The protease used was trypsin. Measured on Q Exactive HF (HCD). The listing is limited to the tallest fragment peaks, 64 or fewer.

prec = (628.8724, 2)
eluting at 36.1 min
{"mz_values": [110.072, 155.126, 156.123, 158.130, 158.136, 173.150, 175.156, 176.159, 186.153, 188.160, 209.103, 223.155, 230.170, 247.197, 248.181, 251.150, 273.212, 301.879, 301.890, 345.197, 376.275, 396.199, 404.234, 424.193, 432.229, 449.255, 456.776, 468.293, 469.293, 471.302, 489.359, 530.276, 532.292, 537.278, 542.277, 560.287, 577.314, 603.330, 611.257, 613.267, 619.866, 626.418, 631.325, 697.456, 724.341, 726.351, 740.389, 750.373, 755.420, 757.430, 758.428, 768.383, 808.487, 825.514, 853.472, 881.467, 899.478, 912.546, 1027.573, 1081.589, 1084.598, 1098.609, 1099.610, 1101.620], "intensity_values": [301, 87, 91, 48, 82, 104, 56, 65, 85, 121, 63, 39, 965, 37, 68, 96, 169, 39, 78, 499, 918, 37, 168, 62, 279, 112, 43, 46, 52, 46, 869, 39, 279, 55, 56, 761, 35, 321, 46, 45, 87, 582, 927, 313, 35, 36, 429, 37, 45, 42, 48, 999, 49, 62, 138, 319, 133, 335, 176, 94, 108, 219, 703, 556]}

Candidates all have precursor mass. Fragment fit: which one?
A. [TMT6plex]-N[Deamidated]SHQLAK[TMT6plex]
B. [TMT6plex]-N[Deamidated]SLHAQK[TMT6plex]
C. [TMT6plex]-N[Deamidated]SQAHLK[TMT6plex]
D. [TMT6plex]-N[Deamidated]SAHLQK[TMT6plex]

C, namely [TMT6plex]-N[Deamidated]SQAHLK[TMT6plex].

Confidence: high
Identified fragments: 376.275 y1, 489.359 y2, 626.418 y3, 697.456 y4, 825.514 y5, 912.546 y6, 456.776 y6++, 345.197 b1, 432.229 b2, 560.287 b3, 631.325 b4, 768.383 b5, 881.467 b6, 808.487 y5-NH3, 542.277 b3-H2O, 750.373 b5-H2O, 404.234 a2, 532.292 a3, 603.330 a4, 740.389 a5, 853.472 a6, 619.866 precursor-H2O++, 209.103 internal-AH, 223.155 internal-HL-CO, 251.150 internal-HL, 424.193 internal-SQAH, 110.072 imm. H, 230.170 intact tag